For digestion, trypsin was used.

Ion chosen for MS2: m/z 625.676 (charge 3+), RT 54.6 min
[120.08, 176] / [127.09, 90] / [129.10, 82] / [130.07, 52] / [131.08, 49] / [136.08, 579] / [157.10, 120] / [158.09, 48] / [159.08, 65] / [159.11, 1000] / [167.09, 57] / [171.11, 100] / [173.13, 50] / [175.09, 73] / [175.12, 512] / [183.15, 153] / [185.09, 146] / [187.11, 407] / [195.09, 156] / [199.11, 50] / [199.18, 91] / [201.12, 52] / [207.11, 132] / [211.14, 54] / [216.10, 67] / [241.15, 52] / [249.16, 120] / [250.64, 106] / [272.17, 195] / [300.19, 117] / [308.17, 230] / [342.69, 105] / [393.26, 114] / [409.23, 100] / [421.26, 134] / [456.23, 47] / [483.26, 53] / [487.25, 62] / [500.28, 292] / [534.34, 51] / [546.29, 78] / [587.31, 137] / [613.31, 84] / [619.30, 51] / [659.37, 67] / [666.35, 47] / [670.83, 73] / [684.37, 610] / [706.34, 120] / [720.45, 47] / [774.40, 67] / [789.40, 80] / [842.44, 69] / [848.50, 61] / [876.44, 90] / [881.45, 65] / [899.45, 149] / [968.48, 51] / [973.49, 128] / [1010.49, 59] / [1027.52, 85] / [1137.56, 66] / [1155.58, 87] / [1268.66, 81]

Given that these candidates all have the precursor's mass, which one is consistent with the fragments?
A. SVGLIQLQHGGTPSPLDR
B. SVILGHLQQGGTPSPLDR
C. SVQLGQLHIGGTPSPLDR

The answer is B, SVILGHLQQGGTPSPLDR.

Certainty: 0.99
Peak labels: int(GT-CO) (131.08) | int(PS-CO) (157.10) | y1-NH3 (158.09) | int(GT) (159.08) | a2 (159.11) | int(GH-CO) (167.09) | int(LG) (171.11) | y1 (175.12) | int(PL-CO) (183.15) | int(PS) (185.09) | b2 (187.11) | int(GH) (195.09) | int(TP) (199.11) | int(PL) (211.14) | int(GGT) (216.10) | y4++ (250.64) | b3 (300.19) | int(LGH) (308.17) | y6++ (342.69) | int(ILGH) (421.26) | y4-NH3 (483.26) | y4 (500.28) | y5 (587.31) | y6-H2O (666.35) | y6 (684.37) | y8 (842.44) | b8 (848.50) | y9-H2O (881.45) | y9 (899.45) | y10-NH3 (1010.49) | y10 (1027.52) | y11-H2O (1137.56) | y11 (1155.58) | y12 (1268.66)